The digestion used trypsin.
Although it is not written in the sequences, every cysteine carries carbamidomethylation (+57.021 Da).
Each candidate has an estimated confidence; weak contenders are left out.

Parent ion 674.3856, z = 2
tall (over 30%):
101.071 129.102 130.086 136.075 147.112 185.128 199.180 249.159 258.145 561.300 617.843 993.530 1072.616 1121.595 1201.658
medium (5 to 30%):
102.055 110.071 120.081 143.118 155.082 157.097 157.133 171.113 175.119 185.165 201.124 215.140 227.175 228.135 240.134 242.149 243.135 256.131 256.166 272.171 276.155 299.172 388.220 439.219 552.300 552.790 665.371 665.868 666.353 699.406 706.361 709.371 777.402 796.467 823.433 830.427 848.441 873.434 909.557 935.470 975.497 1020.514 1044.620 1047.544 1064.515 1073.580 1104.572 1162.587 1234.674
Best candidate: ILQGIRDLYEK (prob. 99%)
Mods: none; Precursor mass error: +0.6 ppm; Explained intensity: 63%; Residues whose order the peaks leave open: G4-I5, R6-D7
Peak annotations: 101.071 [Q immonium], 102.055 [E immonium], 129.102 [y1-H2O], 130.086 [y1-NH3], 136.075 [Y immonium], 143.118 [GI-CO internal], 147.112 [y1], 171.113 [GI internal], 199.180 [a2], 227.175 [b2], 242.149 [LQ internal], 258.145 [y2-H2O], 276.155 [y2], 299.172 [LQG internal], 439.219 [y3], 552.300 [y4], 552.790 [y9-NH3++], 561.300 [y9++], 617.843 [y10++], 665.868 [prec-NH3++], 796.467 [b7], 823.433 [y6], 909.557 [b8], 993.530 [y8], 1044.620 [a9], 1072.616 [b9], 1104.572 [y9-NH3], 1121.595 [y9], 1201.658 [b10], 1234.674 [y10]